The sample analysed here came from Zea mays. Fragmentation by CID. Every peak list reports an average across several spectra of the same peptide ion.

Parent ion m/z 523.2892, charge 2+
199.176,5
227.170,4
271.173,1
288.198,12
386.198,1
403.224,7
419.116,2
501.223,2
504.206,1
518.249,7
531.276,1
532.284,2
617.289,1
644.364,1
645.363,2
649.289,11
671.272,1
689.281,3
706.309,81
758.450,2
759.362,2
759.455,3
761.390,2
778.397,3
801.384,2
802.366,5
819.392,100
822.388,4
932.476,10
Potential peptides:
1. LIIGMDDLR [99%]
Modifications: none
Theoretical neutral mass: 1044.5638 Da
Explained intensity: 90%
Backbone bonds with an ion: 7 of 8
Order taken from the database: L8-R9
Matched peaks: 199.176 a2 | 227.170 b2 | 271.173 y2-NH3 | 288.198 y2 | 386.198 y3-NH3 | 403.224 y3 | 419.116 GMDD internal | 501.223 y4-NH3 | 518.249 y4 | 649.289 y5 | 689.281 y6-NH3 | 706.309 y6 | 801.384 y7-H2O | 802.366 y7-NH3 | 819.392 y7 | 932.476 y8